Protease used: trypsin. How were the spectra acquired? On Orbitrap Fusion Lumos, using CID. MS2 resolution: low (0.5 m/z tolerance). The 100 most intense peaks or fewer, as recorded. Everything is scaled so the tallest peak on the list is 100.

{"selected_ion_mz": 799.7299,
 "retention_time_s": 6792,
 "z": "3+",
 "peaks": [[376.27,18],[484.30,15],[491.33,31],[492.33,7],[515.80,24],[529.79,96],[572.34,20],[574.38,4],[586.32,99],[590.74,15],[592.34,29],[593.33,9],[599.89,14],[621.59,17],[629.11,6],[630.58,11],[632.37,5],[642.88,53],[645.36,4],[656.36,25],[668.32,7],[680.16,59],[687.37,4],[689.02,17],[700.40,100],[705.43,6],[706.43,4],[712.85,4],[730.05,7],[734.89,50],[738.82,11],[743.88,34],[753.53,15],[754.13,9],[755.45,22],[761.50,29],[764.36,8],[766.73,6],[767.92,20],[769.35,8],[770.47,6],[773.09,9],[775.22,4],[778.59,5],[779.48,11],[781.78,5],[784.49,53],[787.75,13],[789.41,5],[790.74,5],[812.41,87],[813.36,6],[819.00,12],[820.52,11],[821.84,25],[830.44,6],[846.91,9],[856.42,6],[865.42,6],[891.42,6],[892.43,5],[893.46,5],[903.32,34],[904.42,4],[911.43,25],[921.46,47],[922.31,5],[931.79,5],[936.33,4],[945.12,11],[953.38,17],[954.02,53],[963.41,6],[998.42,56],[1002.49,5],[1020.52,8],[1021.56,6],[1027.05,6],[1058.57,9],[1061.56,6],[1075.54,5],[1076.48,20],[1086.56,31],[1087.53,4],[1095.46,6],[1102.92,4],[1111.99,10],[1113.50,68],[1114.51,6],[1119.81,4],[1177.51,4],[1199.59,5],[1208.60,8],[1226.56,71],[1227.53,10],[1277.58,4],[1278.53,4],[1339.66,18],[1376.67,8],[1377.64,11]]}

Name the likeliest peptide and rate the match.
[TMT6plex]-SLTTEC[Carbamidomethyl]HLLDSVGSC[Carbamidomethyl]YVAR 99%

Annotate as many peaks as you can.
y5	668.32
y6	755.45
y7	812.41
y8	911.43
y9	998.42
y10	1113.50
y11	1226.56
y12	1339.66
y13++	738.82
y14++	819.00
b4	632.37
b5	761.50
b6	921.46
b7	1058.57
b7++	529.79
b8++	586.32
b9++	642.88
b10++	700.40
b11++	743.88
b13++	821.84
b14++	865.42
b16++	1027.05
b17++	1076.48
b18++	1111.99
y10-H2O	1095.46
y11-H2O	1208.60
b11-H2O++	734.89
b12-H2O++	784.49
y7 iso1	813.36
b6 iso1	922.31
y10 iso1	1114.51
y11 iso1	1227.53

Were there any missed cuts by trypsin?
No missed sites.

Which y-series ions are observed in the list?
y5, y6, y7, y8, y9, y10, y11, y12, y13 and y14.